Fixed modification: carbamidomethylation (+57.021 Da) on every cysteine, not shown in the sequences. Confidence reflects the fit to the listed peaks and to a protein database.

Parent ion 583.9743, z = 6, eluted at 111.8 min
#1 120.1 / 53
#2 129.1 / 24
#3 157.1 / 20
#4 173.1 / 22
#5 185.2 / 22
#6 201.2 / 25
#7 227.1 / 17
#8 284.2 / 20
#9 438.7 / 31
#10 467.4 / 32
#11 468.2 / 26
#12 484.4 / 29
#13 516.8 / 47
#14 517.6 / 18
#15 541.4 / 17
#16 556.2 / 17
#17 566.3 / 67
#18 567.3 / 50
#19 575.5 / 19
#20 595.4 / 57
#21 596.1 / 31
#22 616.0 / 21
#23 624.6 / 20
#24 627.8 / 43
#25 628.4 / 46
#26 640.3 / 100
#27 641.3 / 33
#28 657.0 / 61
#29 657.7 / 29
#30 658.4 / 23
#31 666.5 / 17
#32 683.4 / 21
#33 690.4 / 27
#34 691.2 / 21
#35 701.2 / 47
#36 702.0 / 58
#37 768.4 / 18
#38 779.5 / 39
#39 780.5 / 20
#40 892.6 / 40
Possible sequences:
1. VDALHCPPAAVVTVTPSPEGVFSSLQAKPSPSPR (0.90)
Molecular formula: C155H248N42O48S; Monoisotopic mass: 3497.7977 Da; Error: +1.3 ppm; Share of listed intensity explained: 52%; Bonds covered: 13 of 33; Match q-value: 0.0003; Observed mass: 3497.802 Da; Residues the ladder does not order: V1-A10, P18-E19, G20-F22, S23-L25, Q26-A27, P29-R34
Fragment annotation: 120.1 imm F; 157.1 y1-H2O; 484.4 y9^2; 516.8 b10^2; 566.3 b11^2; 595.4 y17^3; 616.0 b12^2; 624.6 y18^3; 627.8 y12^2; 640.3 y6; 641.3 y6 M+1; 657.0 y19^3; 666.5 b13^2; 690.4 y20^3; 768.4 y7; 779.5 y15^2; 892.6 y17^2

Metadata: The peptides come from proteins digested with trypsin. Fragmented using HCD. Fragment masses are of low resolution, good to about 0.5 m/z.